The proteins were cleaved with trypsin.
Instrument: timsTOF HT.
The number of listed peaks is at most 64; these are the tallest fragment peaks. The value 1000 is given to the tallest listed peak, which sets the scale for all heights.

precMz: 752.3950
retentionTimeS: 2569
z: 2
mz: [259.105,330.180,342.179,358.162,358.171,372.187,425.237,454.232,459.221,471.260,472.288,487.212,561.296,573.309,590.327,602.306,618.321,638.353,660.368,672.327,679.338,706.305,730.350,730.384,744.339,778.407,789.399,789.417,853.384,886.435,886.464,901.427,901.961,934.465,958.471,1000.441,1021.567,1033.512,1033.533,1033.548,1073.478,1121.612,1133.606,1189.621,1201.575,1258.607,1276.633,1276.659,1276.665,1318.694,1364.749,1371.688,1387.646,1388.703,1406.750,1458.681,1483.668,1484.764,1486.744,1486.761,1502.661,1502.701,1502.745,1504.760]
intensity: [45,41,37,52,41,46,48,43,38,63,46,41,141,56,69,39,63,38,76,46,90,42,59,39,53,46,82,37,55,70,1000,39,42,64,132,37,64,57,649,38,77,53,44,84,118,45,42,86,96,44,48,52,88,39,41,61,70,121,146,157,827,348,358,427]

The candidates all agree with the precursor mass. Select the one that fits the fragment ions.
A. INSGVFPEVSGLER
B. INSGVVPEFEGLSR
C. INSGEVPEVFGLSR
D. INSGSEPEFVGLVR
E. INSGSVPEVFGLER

Pick A, INSGVFPEVSGLER. Count of matched b and y ions: 10 for A, 7 for B, 3 for C, 4 for D and 4 for E.

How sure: 0.99
Assigned peaks:
ion	m/z
internal NSG	259.105
internal NSGV	358.171
b4	372.187
b5-NH3	454.232
b5	471.260
y5	561.296
a6	590.327
b6	618.321
y6	660.368
y7	789.417
y8	886.464
y9	1033.533
y11	1189.621
y12	1276.659